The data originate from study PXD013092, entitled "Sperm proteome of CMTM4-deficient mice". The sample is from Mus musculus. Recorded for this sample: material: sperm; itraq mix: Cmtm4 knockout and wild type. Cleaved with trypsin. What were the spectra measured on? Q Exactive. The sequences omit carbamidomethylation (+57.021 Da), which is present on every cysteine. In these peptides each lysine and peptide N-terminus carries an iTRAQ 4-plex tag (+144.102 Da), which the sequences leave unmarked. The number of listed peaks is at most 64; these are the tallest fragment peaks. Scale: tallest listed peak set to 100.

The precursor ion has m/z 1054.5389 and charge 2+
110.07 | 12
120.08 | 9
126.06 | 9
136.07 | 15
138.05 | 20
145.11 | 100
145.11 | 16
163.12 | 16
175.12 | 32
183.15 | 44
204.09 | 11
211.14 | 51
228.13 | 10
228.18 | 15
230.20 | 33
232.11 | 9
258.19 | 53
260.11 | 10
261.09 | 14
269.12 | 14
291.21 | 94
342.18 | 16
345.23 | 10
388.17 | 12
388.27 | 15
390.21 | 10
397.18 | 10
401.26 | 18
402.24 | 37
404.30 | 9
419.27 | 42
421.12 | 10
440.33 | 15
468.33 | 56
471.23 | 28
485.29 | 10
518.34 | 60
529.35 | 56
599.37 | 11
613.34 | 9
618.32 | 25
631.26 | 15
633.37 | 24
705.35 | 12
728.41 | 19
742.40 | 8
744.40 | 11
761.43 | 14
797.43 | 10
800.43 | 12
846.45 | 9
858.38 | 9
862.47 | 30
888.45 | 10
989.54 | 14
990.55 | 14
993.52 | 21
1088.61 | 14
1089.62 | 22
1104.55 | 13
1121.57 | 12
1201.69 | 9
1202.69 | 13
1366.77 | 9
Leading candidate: LPLMECVQMTQDVQK
ID confidence: near certain, 99%
Modified residues: only the fixed ones
Molecular formula: C84[13C]6H154N22[15N]2O27S3
Monoisotopic mass: 2107.0719 Da
Precursor error: -4.1 ppm
Matched intensity: 65%
Bonds covered: 13 of 14
Measured neutral mass: 2107.063 Da
Residues whose order the peaks leave open: P2-L3
Annotation:
145.11 whole tag
183.15 internal-PL-CO
211.14 internal-PL
228.13 internal-VQ
230.20 a1
232.11 internal-CV-CO
258.19 b1
260.11 internal-CV
261.09 internal-ME
291.21 y1
342.18 internal-PLM
388.17 internal-CVQ
401.26 y2-H2O
402.24 y2-NH3
419.27 y2
421.12 internal-MEC
440.33 a3
468.33 b3
471.23 internal-PLME
518.34 y3
599.37 b4
631.26 internal-PLMEC
633.37 y4
728.41 b5
744.40 y5-NH3
761.43 y5
862.47 y6
888.45 b6
993.52 y7
1104.55 y8-NH3
1121.57 y8